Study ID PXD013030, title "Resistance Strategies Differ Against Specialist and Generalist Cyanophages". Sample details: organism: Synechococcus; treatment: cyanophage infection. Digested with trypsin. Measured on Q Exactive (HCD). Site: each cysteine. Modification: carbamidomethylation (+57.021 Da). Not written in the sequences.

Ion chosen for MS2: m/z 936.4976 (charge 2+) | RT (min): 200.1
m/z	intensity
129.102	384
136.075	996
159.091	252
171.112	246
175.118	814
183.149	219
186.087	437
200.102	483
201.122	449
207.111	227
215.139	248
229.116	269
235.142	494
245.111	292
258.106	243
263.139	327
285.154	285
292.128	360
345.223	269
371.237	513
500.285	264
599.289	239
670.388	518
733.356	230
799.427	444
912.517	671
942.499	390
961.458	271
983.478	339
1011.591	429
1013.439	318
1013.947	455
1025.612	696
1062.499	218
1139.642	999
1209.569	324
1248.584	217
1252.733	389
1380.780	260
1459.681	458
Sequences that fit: {"AYGAEQIQVLEGLEPVR": 0.99}
Formula: C83H134N22O27; Monoisotopic mass: 1870.9789 Da; Matched intensity: 48%; Neutral mass: 1870.981 Da; Cleavage: one end was not made by the enzyme; Stretches of unproven order: A1-G3, A4-E5, G12-L13, P15-V16
Peak annotations:
129.102	384	?
136.075	996	immonium Y
159.091	252	?
171.112	246	int GL
175.118	814	y1
183.149	219	?
186.087	437	?
200.102	483	?
201.122	449	?
207.111	227	a2
215.139	248	?
229.116	269	?
235.142	494	?
245.111	292	?
258.106	243	int EQ
263.139	327	?
285.154	285	?
292.128	360	b3
345.223	269	?
371.237	513	y3
500.285	264	y4
599.289	239	?
670.388	518	y6
733.356	230	b7
799.427	444	y7
912.517	671	y8
942.499	390	?
961.458	271	?
983.478	339	?
1011.591	429	y9
1013.439	318	?
1013.947	455	?
1025.612	696	?
1062.499	218	?
1139.642	999	y10
1209.569	324	?
1248.584	217	?
1252.733	389	y11
1380.780	260	y12
1459.681	458	?